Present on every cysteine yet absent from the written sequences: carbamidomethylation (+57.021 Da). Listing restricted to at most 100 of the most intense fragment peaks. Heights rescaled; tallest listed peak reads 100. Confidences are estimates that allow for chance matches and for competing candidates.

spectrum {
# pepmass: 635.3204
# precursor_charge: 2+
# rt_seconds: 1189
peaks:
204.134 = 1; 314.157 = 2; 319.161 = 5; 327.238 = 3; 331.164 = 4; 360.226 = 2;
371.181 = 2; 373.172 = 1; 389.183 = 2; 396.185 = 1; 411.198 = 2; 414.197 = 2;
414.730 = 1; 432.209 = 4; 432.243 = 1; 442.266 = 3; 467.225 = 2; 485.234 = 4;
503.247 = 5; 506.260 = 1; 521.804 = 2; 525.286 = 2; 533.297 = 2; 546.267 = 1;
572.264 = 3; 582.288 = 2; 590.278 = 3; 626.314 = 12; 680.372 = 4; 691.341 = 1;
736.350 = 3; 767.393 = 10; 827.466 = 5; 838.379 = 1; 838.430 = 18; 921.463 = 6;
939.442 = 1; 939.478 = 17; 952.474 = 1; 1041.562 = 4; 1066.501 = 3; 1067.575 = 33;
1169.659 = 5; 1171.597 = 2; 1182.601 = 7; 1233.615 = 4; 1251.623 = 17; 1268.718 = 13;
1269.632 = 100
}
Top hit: SDKTASFTLDGK
Chance of being right: 0.99
Chemical formula: C54H88N14O21; Share of listed intensity explained: 74%; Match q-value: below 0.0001; Protein: Citrate synthase (gltA, Q57CZ1); Position in protein: 2-13; Neutral mass: 1268.626 Da
Marked peaks: {"1269.632": "prec", "1067.575": "y10", "838.430": "y8", "939.478": "y9", "626.314": "prec-H2O++", "767.393": "y7", "1182.601": "y11", "921.463": "y9-H2O", "319.161": "y3", "503.247": "b5", "331.164": "b3", "432.209": "b4", "485.234": "b5-H2O", "572.264": "b6-H2O", "590.278": "b6", "1066.501": "b10", "414.197": "b4-H2O", "533.297": "y5", "525.286": "y10-H2O++", "204.134": "y2", "432.243": "y4"}

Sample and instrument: Sampled organism(s): Brucella abortus. Recorded for this sample: material: cell lysate; extract: Strep-tag affinity pull-down of MpcA (MagStrep XT beads). Protease for the digest: trypsin. Acquisition instrument: timsTOF Pro.